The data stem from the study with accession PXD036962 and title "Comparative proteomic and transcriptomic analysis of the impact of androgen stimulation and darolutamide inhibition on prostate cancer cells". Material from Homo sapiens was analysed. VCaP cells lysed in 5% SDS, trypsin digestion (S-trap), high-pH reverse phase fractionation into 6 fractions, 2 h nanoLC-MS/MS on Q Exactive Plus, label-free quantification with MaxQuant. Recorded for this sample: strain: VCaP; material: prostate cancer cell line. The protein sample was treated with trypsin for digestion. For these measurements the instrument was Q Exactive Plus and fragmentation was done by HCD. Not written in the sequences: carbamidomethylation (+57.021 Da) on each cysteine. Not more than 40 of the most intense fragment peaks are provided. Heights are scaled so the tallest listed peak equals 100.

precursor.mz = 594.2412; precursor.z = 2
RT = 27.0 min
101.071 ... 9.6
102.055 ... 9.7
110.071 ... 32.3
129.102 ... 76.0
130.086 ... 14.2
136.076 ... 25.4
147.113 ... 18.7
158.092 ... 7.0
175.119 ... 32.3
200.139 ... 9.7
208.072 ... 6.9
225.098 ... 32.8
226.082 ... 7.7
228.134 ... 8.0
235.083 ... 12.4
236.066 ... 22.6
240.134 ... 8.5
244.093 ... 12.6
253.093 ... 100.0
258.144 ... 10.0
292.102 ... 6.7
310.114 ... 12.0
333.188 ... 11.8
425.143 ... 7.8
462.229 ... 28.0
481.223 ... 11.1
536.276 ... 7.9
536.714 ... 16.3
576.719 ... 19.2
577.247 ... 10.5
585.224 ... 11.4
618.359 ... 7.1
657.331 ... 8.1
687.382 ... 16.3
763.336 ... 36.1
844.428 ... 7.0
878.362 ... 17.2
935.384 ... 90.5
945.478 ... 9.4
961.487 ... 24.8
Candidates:
1) DHGDWDEASR (confidence 0.99)
Error: +3.3 ppm
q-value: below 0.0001
Organism: Homo sapiens
Precursor neutral mass: 1186.468 Da
Order not fixed by the main ion series: D1-H2, W5-D6, A8-S9
Peak assignments: 175.119 y(1), 333.188 y(3), 462.229 y(4), 763.336 y(6), 878.362 y(7), 935.384 y(8), 253.093 b(2), 310.114 b(3), 425.143 b(4), 158.092 y(1)-NH3, 235.083 b(2)-H2O, 292.102 b(3)-H2O, 225.098 a(2), 102.055 immonium E, 110.071 immonium H